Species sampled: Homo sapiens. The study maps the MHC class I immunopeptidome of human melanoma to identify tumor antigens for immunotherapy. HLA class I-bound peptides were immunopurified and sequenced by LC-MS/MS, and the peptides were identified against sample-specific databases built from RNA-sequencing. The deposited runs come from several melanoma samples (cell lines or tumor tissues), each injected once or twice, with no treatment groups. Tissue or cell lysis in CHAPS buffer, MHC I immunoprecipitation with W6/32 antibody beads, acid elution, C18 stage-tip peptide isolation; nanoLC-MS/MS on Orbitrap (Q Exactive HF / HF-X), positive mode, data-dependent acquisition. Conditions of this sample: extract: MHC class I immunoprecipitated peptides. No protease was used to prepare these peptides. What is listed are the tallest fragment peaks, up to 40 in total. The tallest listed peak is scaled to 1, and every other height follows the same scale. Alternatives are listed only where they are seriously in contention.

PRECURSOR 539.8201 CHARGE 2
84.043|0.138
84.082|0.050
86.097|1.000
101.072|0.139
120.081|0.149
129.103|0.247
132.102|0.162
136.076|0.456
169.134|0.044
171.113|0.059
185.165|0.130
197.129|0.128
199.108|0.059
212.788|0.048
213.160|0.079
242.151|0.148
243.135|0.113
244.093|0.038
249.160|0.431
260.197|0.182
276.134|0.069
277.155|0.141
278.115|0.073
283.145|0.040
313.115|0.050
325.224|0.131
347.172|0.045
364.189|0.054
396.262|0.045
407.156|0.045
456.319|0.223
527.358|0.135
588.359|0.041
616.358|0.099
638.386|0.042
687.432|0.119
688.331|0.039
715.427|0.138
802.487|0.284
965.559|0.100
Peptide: IYFQAPVKI (almost certain)
Mods: none | Chemical formula: C54H83N11O12 | Precursor error: +3.1 ppm | Intensity explained: 68% | Backbone bonds with an ion: 5 of 8 | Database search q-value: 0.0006 | Residues the ladder does not order: I1-Y2, F3-Q4, P6-V7
Explained peaks: 84.082: K-17 immonium, 86.097: L/I immonium, 101.072: Q immonium, 120.081: F immonium, 132.102: y1, 136.076: Y immonium, 169.134: internal-PV-28, 197.129: internal-PV, 249.160: a2, 260.197: y2, 276.134: internal-FQ, 277.155: b2, 325.224: internal-PVK, 347.172: internal-FQA, 396.262: internal-APVK, 456.319: y4, 527.358: y5, 638.386: y6-17, 802.487: y7